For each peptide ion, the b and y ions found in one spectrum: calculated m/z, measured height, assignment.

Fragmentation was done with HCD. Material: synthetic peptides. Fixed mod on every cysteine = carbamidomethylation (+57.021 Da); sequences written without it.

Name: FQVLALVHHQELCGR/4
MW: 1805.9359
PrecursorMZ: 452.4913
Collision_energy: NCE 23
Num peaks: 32
232.140 5 y_2
253.131 3 y_4^2
276.134 44 b_2
346.163 3 y_8^3
375.203 10 b_3
379.186 8 y_9^3
381.682 3 y_6^2
391.889 2 b_10^3
392.171 28 y_3
416.880 6 y_10^3
434.903 8 b_11^3
440.559 11 y_11^3
450.211 11 y_7^2
472.598 5 b_12^3
478.254 22 y_12^3
488.287 4 b_4
505.255 13 y_4
511.277 69 y_13^3
518.741 48 y_8^2
523.301 2 b_9^2
553.963 7 y_14^3
559.324 9 b_5
568.275 37 y_9^2
587.330 2 b_10^2
624.817 30 y_10^2
634.298 6 y_5
651.851 13 b_11^2
660.336 100 y_11^2
672.408 6 b_6
716.878 31 y_12^2
762.356 5 y_6
899.415 5 y_7

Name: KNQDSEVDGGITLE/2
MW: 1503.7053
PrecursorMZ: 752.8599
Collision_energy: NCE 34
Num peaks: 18
148.060 90 y_1
261.145 100 y_2
362.192 23 y_3
371.204 11 b_3
458.704 5 b_8^2
486.231 28 b_4
487.215 11 b_9^2
515.725 11 b_10^2
573.263 8 b_5
622.791 40 b_12^2
679.333 6 b_13^2
702.305 28 b_6
801.374 36 b_7
916.401 36 b_8
973.422 12 b_9
1030.444 89 b_10
1143.528 30 b_11
1244.575 18 b_12

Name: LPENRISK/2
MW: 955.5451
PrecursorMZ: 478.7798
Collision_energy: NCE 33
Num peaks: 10
147.113 4 y_1
211.144 2 b_2
234.145 4 y_2
373.711 2 y_6^2
422.238 100 y_7^2
610.331 4 b_5
617.373 14 y_5
746.416 26 y_6
810.447 2 b_7
843.468 30 y_7

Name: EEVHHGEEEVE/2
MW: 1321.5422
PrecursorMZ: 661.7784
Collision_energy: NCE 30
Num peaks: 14
148.060 40 y_1
247.129 26 y_2
259.092 14 b_2
409.675 6 b_7^2
474.196 16 b_8^2
495.220 6 b_4
538.718 100 b_9^2
588.252 16 b_10^2
632.279 8 b_5
689.300 3 b_6
818.343 14 b_7
947.385 12 b_8
1076.428 61 b_9
1175.496 12 b_10

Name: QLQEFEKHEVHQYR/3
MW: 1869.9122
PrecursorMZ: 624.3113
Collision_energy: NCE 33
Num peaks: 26
175.119 33 y_1
242.150 35 b_2
302.154 35 y_4^2
338.182 22 y_2
351.688 19 y_5^2
370.208 6 b_3
416.209 8 y_6^2
466.241 46 y_3
484.738 94 y_7^2
499.251 3 b_4
548.786 49 y_8^2
585.283 3 b_9^2
603.300 100 y_4
613.307 68 y_9^2
646.320 2 b_5
686.841 62 y_10^2
702.368 63 y_5
751.363 54 y_11^2
775.362 2 b_6
815.392 48 y_12^2
831.411 67 y_6
871.934 14 y_13^2
968.470 51 y_7
1096.565 8 y_8
1225.607 3 y_9
1372.676 2 y_10

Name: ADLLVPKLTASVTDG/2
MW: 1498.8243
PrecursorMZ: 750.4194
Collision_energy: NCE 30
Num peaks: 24
187.071 6 b_2
191.066 20 y_2
292.114 42 y_3
300.155 100 b_3
391.182 3 y_4
413.239 72 b_4
476.297 1 b_9^2
478.214 2 y_5
494.769 1 y_10^2
512.308 37 b_5
555.332 3 b_11^2
609.361 1 b_6
650.299 2 y_7
655.390 4 b_13^2
763.383 2 y_8
850.540 5 b_8
891.478 2 y_9
951.587 3 b_9
988.531 76 y_10
1022.624 5 b_10
1087.599 16 y_11
1109.656 7 b_11
1200.683 4 y_12
1208.725 4 b_12

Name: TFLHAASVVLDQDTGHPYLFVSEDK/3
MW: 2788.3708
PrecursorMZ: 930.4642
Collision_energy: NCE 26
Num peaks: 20
147.113 7 y_1
249.123 27 b_2
262.140 33 y_2
478.214 20 y_4
499.266 33 b_4
570.303 40 b_5
641.341 27 b_6
696.843 20 y_12^2
724.351 20 y_6
818.386 20 y_14^2
846.921 33 b_16^2
926.509 20 b_9
981.976 33 y_17^2
1075.026 47 y_19^2
1097.551 100 y_9
1107.055 27 b_20^2
1110.545 80 y_20^2
1146.063 80 y_21^2
1214.593 27 y_22^2
1234.610 20 y_10

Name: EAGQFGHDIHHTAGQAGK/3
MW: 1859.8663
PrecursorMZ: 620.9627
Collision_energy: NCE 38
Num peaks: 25
147.113 42 y_1
201.087 25 b_2
204.134 75 y_2
258.108 8 b_3
275.171 69 y_3
385.201 36 y_8^2
403.230 8 y_4
453.731 15 y_9^2
460.251 47 y_5
478.217 3 b_9^2
510.273 7 y_10^2
531.289 61 y_6
567.786 11 y_11^2
632.336 100 y_7
636.316 22 y_12^2
664.826 35 y_13^2
738.361 34 y_14^2
769.395 77 y_8
830.901 8 y_16^2
842.343 17 b_8
906.454 37 y_9
955.427 9 b_9
1019.538 14 y_10
1092.486 9 b_10
1134.565 16 y_11

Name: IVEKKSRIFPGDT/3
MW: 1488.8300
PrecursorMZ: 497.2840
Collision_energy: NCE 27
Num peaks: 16
120.066 63 y_1
213.160 17 b_2
235.092 13 y_2
342.202 3 b_3
389.167 11 y_4
421.266 2 b_7^2
470.297 1 b_4
477.808 3 b_8^2
551.343 28 b_9^2
574.825 2 y_10^2
599.869 5 b_10^2
628.380 35 b_11^2
639.346 11 y_11^2
685.893 100 b_12^2
688.880 9 y_12^2
1101.678 2 b_9

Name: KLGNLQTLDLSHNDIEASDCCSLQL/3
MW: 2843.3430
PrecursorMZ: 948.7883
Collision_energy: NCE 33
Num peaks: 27
132.102 12 y_1
242.186 4 b_2
260.160 47 y_2
299.208 3 b_3
373.245 5 y_3
413.251 3 b_4
492.280 3 b_9^2
526.335 10 b_5
620.307 3 y_5
654.393 11 b_6
660.867 4 b_12^2
717.889 19 b_13^2
755.441 5 b_7
775.402 100 b_14^2
831.944 52 b_15^2
868.525 8 b_8
896.465 96 b_16^2
931.984 55 b_17^2
975.500 16 b_18^2
983.552 15 b_9
1033.013 48 b_19^2
1096.636 8 b_10
1113.029 8 b_20^2
1183.668 7 b_11
1193.044 3 b_21^2
1236.560 4 b_22^2
1320.727 3 b_12